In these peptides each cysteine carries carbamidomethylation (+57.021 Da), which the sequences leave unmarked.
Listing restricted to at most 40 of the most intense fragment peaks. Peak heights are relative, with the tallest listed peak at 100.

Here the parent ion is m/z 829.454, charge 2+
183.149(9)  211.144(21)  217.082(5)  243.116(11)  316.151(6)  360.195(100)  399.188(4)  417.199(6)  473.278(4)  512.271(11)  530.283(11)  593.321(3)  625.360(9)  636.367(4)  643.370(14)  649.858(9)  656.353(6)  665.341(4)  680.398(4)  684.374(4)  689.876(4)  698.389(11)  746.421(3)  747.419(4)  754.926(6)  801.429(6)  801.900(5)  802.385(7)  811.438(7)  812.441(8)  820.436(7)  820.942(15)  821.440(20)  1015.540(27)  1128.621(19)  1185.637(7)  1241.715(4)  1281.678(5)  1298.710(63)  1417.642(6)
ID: SEVTLLWKNNLPIM
Est. probability: 99%
Alternatives: none
Share of listed intensity explained: 87%
Measured neutral mass: 1656.893 Da
Interpreted peaks: 360.195: y3, 1298.710: b11, 1015.540: y8, 211.144: LP internal, 821.440: parent-NH3 2+ 13C, 1128.621: y9, 820.942: parent-NH3 2+, 643.370: b6, 698.389: b12 2+, 512.271: b5-H2O, 530.283: b5, 649.858: b11 2+, 183.149: LP-CO internal, 625.360: b6-H2O, 812.441: y7-NH3, 1185.637: b10, 811.438: b7-H2O, 820.436: parent-H2O 2+, 316.151: b3, 417.199: b4, 754.926: b13 2+, 1281.678: b11-NH3, 217.082: b2, 473.278: y4, 399.188: b4-H2O, 689.876: b12-NH3 2+, 1241.715: y10, 593.321: b10 2+, 746.421: b13-NH3 2+

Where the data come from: The experiment used HCD for fragmentation. Sample: chemically synthesised peptides.